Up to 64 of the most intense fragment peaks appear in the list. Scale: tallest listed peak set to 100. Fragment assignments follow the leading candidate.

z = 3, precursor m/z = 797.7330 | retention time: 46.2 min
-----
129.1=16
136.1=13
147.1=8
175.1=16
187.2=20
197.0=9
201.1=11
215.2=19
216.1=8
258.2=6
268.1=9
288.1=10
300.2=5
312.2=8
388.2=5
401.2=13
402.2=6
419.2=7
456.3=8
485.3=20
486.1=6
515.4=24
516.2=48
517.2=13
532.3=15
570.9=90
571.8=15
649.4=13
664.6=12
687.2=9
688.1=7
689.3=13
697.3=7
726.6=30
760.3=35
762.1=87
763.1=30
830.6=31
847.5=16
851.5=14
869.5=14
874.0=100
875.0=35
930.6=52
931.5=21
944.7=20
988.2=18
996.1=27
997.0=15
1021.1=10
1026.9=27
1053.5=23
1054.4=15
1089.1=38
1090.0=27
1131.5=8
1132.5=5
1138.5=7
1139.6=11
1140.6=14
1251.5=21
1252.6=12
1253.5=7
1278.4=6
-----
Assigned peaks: 175.1 y1 +R | 300.2 y5^2 | 1140.6 y9 | 570.9 y9^2 | 762.1 y13^2 | 830.6 y14^2 +H | 874.0 y15^2 +S | 930.6 y16^2 +I | 996.1 y17^2 +M | 664.6 y17^3 | 1053.5 y18^2 +D | 1089.1 y19^2 +A | 726.6 y19^3 | 1139.6 y20^2 +T | 760.3 y20^3 | 215.2 b2 +LT | 401.2 b4 +AD | 532.3 b5 +M | 869.5 b8 +ISH | 1251.5 b12 | 197.0 b2-18 | 268.1 b3-18 | 851.5 b8-18 | 187.2 a2 | 258.2 a3 | 1252.6 b12+i
Possible sequences:
1. LTADMISHPLGDFRHTMHVGR [0.99]
Modified residues: none; Calculated mass: 2390.1736 Da; Precursor error: +1.5 ppm; Explained intensity: 57%; Source protein: Cdc42 effector protein 1 (CDC42EP1, Q00587); Order not shown by the fragments: P9-D12, F13-T16, M17-G20

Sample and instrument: The specimen is from Homo sapiens. Recorded for this sample: strain: HEK; material: cell lysate; extract: GFP-Trap immunoprecipitation, on-bead trypsin/LysC digest; time: 2 days after transfection. Protease: trypsin. Measured on Orbitrap Fusion (HCD). Fragment tolerance: 0.5 m/z.